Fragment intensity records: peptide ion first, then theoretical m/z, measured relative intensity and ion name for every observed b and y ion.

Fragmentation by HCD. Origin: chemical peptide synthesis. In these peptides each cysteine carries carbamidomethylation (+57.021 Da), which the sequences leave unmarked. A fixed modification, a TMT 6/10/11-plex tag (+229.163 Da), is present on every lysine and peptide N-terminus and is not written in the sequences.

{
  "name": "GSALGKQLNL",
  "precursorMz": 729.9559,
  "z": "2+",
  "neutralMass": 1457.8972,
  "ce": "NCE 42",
  "ms2": [[132.102,2,"y1"],[246.145,5,"y2"],[287.192,39,"b1"],[374.224,62,"b2"],[445.261,100,"b3"],[486.816,61,"b6++"],[543.348,11,"y8++"],[550.845,94,"b7++"],[558.345,65,"b4"],[607.387,30,"b8++"],[615.366,37,"b5"],[664.409,36,"b9++"],[844.545,8,"y5"],[901.567,25,"y6"],[972.624,4,"b6"],[1014.651,9,"y7"],[1085.688,5,"y8"],[1100.683,3,"b7"]]
}

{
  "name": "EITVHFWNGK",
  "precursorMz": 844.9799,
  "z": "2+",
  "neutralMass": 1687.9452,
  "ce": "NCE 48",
  "ms2": [[359.213,100,"b1"],[376.276,16,"y1"],[433.297,17,"y2"],[472.297,49,"b2"],[547.340,14,"y3"],[573.345,70,"b3"],[672.413,26,"b4"],[733.419,11,"y4"],[809.472,7,"b5"],[880.488,6,"y5"]]
}

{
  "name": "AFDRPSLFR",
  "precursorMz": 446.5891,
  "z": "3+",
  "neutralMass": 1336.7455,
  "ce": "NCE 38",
  "ms2": [[175.119,63,"y1"],[301.207,31,"b1"],[310.182,15,"y5++"],[322.187,11,"y2"],[360.206,31,"b4++"],[388.232,59,"y6++"],[408.732,2,"b5++"],[435.271,17,"y3"],[445.746,5,"y7++"],[448.276,32,"b2"],[452.248,21,"b6++"],[508.790,16,"b7++"],[519.280,11,"y8++"],[522.303,42,"y4"],[563.303,62,"b3"],[582.324,14,"b8++"],[619.356,100,"y5"]]
}

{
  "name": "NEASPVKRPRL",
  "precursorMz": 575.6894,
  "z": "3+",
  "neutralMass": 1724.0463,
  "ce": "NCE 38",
  "ms2": [[344.213,36,"b1"],[385.256,57,"y3"],[473.256,79,"b2"],[544.293,36,"b3"],[547.872,21,"y7++"],[592.856,21,"b7++"],[626.906,100,"y9++"],[631.325,50,"b4"],[670.906,43,"b8++"],[691.427,29,"y10++"],[719.433,79,"b9++"]]
}

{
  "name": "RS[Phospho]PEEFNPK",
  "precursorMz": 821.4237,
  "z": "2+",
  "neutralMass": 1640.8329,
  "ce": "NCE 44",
  "ms2": [[376.276,26,"y1"],[386.271,34,"b1"],[473.328,100,"y2"],[545.293,3,"y7++"],[587.371,10,"y3"],[734.440,5,"y4"],[863.482,4,"y5"],[992.525,2,"y6"],[1089.578,12,"y7"]]
}

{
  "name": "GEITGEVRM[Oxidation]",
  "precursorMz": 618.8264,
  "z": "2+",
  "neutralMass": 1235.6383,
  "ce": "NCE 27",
  "ms2": [[166.053,9,"y1"],[287.192,5,"b1"],[322.154,1,"y2"],[416.234,17,"b2"],[421.223,72,"y3"],[529.318,10,"b3"],[536.303,59,"b8++"],[607.287,4,"y5"],[630.366,13,"b4"],[687.387,7,"b5"],[708.334,4,"y6"],[816.430,100,"b6"],[821.419,7,"y7"],[915.498,16,"b7"],[950.461,2,"y8"],[1071.600,1,"b8"]]
}

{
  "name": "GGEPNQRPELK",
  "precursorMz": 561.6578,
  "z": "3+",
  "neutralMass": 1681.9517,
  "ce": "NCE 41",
  "ms2": [[287.192,9,"b1"],[344.213,17,"b2"],[358.231,5,"y4++"],[376.276,34,"y1"],[436.282,3,"y5++"],[473.256,100,"b3"],[484.759,18,"b7++"],[489.360,36,"y2"],[500.311,2,"y6++"],[557.333,3,"y7++"],[570.308,7,"b4"],[597.807,9,"b9++"],[605.859,32,"y8++"],[618.402,16,"y3"],[654.349,2,"b10++"],[684.351,24,"b5"],[715.455,83,"y4"],[812.410,13,"b6"]]
}

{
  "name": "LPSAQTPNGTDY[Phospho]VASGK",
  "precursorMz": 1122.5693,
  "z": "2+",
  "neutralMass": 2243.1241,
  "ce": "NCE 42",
  "ms2": [[343.254,100,"b1"],[376.276,24,"y1"],[433.297,34,"y2"],[440.307,6,"b2"],[520.329,44,"y3"],[527.339,20,"b3"],[591.366,43,"y4"],[598.376,22,"b4"],[690.435,18,"y5"],[726.435,32,"b5"],[827.482,16,"b6"],[933.464,8,"y6"],[1048.491,4,"y7"],[1206.561,5,"y9"],[1311.674,2,"b11"],[1417.656,5,"y11"]]
}

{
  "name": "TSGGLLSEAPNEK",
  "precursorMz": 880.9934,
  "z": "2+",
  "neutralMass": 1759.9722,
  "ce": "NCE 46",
  "ms2": [[331.218,40,"b1"],[376.276,35,"y1"],[418.250,22,"b2"],[475.271,30,"b3"],[505.318,18,"y2"],[532.293,100,"b4"],[619.361,9,"y3"],[645.377,64,"b5"],[716.414,27,"y4"],[758.461,26,"b6"],[787.451,7,"y5"],[845.493,17,"b7"],[974.536,10,"b8"],[1003.526,1,"y7"],[1045.573,2,"b9"]]
}

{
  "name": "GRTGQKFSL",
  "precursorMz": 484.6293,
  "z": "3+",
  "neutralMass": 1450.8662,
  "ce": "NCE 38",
  "ms2": [[132.102,59,"y1"],[219.134,100,"y2"],[222.150,45,"b2++"],[272.674,9,"b3++"],[287.192,14,"b1"],[301.185,50,"b4++"],[365.214,14,"b5++"],[366.202,14,"y3"],[426.263,73,"y5++"],[443.293,14,"b2"],[543.843,9,"b6++"],[601.362,55,"b4"],[617.377,14,"b7++"],[723.460,50,"y4"],[729.421,50,"b5"],[851.519,14,"y5"],[908.540,32,"y6"]]
}

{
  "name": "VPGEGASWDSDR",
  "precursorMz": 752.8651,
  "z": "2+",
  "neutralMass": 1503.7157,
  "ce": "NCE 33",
  "ms2": [[175.119,25,"y1"],[290.146,1,"y2"],[329.239,100,"b1"],[377.178,33,"y3"],[492.205,2,"y4"],[588.749,6,"y11++"],[612.355,3,"b4"],[669.377,1,"b5"],[740.414,3,"b6"],[765.316,2,"y6"],[827.446,2,"b7"],[893.375,4,"y8"],[1079.439,2,"y10"],[1128.552,4,"b9"],[1176.492,32,"y11"],[1330.611,2,"b11"]]
}

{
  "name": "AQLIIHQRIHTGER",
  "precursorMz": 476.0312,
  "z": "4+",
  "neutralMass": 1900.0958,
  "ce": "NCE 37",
  "ms2": [[175.119,26,"y1"],[300.148,2,"y5++"],[301.207,13,"b1"],[304.162,1,"y2"],[361.183,6,"y3"],[378.536,21,"y9+++"],[397.250,1,"b8+++"],[416.230,5,"y10+++"],[429.266,96,"b2"],[434.741,6,"y7++"],[462.231,13,"y4"],[498.770,35,"y8++"],[533.321,1,"b12+++"],[542.350,100,"b3"],[567.300,92,"y9++"],[595.372,3,"b8++"],[599.290,8,"y5"],[623.842,79,"y10++"],[655.434,40,"b4"],[680.384,19,"y11++"],[712.374,9,"y6"],[736.926,4,"y12++"],[768.518,9,"b5"],[800.955,2,"y13++"]]
}